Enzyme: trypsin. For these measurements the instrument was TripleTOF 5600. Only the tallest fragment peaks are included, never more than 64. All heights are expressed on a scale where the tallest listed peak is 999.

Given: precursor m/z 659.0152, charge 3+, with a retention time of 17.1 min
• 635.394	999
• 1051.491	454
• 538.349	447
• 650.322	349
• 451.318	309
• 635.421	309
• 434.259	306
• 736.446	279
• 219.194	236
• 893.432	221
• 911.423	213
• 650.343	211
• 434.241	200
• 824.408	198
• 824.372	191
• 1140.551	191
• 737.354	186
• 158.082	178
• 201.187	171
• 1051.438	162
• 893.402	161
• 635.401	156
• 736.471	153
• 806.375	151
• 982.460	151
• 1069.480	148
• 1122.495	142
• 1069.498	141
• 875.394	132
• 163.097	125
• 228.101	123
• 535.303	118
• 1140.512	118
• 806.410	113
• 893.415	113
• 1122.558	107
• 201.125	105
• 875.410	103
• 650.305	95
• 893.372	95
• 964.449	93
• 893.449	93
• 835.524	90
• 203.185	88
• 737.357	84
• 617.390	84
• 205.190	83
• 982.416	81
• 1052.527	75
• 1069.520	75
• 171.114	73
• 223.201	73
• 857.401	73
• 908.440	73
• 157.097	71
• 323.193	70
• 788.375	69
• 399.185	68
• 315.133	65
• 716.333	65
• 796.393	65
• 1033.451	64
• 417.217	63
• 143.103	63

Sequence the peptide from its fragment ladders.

The uncharged mass of the precursor at m/z 659.0152 (3+) is 1974.024 Da.

y ladder from the C-terminus, baseline water + proton = 19.018:
y1 451.318: +432.300 = K(+304.21)
y2 538.349: +87.031 = S
y3 635.401: +97.052 = P
y4 736.446: +101.045 = T
y5 835.524: +99.078 = V
Last y ion to MH+: 1139.51 = unidentified residues

Stepping through the b ions from the N-terminus, beginning from a proton (1.007):
b1 434.259: +433.252 = E with the terminal +304.21
b2 535.303: +101.044 = T
b3 650.322: +115.019 = D
b4 737.357: +87.035 = S
b5 824.408: +87.051 = S
b6 911.423: +87.015 = S
b7 982.460: +71.037 = A
b8 1069.498: +87.038 = S
b9 1140.551: +71.053 = A

Peptide matched to the spectrum: [iTRAQ8plex]-ETDSSSASAVTPSK[iTRAQ8plex], computed mass 1974.037 Da.

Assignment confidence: 99%
Explained peaks: {"434.259": "b1", "451.318": "y1", "535.303": "b2", "538.349": "y2", "617.390": "y3-H2O", "635.401": "y3", "650.322": "b3", "736.446": "y4", "737.357": "b4", "796.393": "a5", "806.375": "b5-H2O", "824.408": "b5", "835.524": "y5", "893.415": "b6-H2O", "911.423": "b6", "964.449": "b7-H2O", "982.460": "b7", "1051.491": "b8-H2O", "1069.498": "b8", "1140.551": "b9"}